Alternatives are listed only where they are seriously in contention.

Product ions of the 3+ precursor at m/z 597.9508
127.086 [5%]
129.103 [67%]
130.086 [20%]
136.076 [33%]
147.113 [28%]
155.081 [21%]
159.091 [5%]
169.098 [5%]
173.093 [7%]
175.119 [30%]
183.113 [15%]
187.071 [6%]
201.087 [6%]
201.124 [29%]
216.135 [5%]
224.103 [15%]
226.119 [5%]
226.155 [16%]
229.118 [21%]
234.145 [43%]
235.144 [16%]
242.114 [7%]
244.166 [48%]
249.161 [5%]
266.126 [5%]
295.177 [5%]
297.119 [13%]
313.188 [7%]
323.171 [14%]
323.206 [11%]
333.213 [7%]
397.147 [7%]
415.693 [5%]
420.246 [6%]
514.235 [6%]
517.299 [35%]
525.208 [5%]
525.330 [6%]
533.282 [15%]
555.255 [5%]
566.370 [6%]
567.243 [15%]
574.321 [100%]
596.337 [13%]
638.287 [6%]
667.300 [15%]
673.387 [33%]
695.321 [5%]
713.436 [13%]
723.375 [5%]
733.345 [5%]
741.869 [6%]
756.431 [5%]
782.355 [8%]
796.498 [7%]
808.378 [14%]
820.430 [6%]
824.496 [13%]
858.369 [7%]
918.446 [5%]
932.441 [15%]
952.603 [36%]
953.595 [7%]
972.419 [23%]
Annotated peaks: 147.113 is y1 +K; 234.145 is y2 +S; 333.213 is y3 +V; 420.246 is y4 +S; 517.299 is y5 +P; 574.321 is y6 +G; 673.387 is y7 +V; 820.430 is y8 +M[Oxidation]; 782.355 is y15(2+); 229.118 is b2 +ID; 638.287 is b6; 858.369 is b8 +GY; 972.419 is b9 +N; 129.103 is y1-18; 130.086 is y1-17; 216.135 is y2-18; 756.431 is y8-64; 201.124 is a2; 127.086 is int(GP-28); 155.081 is int(GP); 224.103 is int(GPS-18); 242.114 is int(GPS); 266.126 is int(HQ); 397.147 is int(DGSH); 136.076 is Y immonium
Assignment: IDGSHQGYNM[Oxidation]VGPSVSK
Match confidence: firm
Modifications: oxidation on M10; Elemental formula: C75H118N22O27S; Theoretical neutral mass: 1790.8257 Da; Explained intensity: 55%; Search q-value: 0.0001; Taxon: Phaeocystis antarctica; Measured neutral mass: 1790.831 Da

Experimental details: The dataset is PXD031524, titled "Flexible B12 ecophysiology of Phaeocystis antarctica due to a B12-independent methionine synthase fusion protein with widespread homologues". The sample under study is from Phaeocystis antarctica. The sample was digested using trypsin. Mass spectrometer: Q Exactive.